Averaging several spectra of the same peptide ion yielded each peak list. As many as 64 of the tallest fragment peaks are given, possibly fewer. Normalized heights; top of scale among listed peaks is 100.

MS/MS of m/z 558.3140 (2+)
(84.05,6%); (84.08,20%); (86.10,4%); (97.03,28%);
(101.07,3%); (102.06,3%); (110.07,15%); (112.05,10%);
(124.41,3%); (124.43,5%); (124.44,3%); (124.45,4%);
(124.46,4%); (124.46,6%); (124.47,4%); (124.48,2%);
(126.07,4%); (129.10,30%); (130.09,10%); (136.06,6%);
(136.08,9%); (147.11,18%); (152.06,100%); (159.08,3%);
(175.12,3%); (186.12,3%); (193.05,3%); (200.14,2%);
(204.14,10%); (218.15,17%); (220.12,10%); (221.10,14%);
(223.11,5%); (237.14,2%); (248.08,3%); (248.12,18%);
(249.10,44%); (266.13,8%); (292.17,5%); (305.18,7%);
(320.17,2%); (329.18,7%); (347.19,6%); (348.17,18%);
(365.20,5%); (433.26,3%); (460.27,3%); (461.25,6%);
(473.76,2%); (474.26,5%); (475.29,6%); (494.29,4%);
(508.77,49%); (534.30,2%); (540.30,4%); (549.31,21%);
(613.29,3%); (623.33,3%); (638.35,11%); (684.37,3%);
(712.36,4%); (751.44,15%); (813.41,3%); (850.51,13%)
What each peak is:
  84.05 Imm-E-H2O
  84.08 Imm-K-NH3
  86.10 Imm-L/I
  101.07 a1
  102.06 Imm-E
  110.07 Imm-H
  129.10 y1-H2O
  130.09 y1-NH3
  136.08 Imm-Y
  147.11 y1
  200.14 y2-H2O
  218.15 y2
  237.14 internal HV
  248.12 b2-H2O
  249.10 b2-NH3
  266.13 b2
  292.17 internal YK
  329.18 y3-H2O
  348.17 b3-NH3
  365.20 b3
  460.27 b4-H2O
  461.25 b4-NH3
  475.29 y4
  494.29 y8++
  534.30 internal IYKE
  549.31 prec-H2O++
  623.33 b5-H2O
  638.35 y5
  751.44 y6
  850.51 y7
Call: QHVIYKEAK
Confidence: confident, 99%
Alternative assignments: none close
PTMs: none | Elemental formula: C51H82N14O14 | Theoretical neutral mass: 1114.6135 Da | Intensity explained: 50% | Cleavages seen: 7 of 8 | Protein's organism: Escherichia coli | Order not shown by the fragments: K6-E7

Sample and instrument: In terms of species, the sample is from Escherichia coli. Acquired with HCD fragmentation.